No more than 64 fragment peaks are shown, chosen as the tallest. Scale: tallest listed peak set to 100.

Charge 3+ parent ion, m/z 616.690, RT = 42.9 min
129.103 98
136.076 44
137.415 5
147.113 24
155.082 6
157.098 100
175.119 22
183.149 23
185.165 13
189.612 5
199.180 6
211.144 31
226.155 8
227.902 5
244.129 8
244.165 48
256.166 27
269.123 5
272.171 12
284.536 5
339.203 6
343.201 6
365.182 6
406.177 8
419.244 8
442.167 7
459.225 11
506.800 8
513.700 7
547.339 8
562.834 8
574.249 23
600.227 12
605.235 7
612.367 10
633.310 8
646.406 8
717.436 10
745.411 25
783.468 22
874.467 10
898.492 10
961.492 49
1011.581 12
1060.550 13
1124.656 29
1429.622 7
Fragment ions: y1 (175.119), b3 (244.129), y2 (272.171), y3 (419.244), y4 (547.339), y9^2 (562.834), y10^2 (612.367), y5 (646.406), y12^2 (717.436), y6 (783.468), y7 (898.492), y8 (1011.581), y9 (1124.656)
Call: SGVNGPLVILDHVKFPR
Estimated confidence: confident
Theoretical neutral mass: 1847.0418 Da; Intensity explained: 20%; Neutral mass: 1847.048 Da; Residues the ladder does not order: S1-V3, N4-G5, P6-L7

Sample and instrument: The origin of the sample is Homo sapiens. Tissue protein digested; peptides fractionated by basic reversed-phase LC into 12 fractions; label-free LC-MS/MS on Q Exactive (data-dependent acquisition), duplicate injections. Sample conditions: material: lung tissue; clinical group: lung squamous cell carcinoma tumor; method: label-free LC-MS/MS, Q Exactive, basic reversed-phase fractionation; fraction: bRPLC fraction 07. The technique used to fragment the peptides was HCD.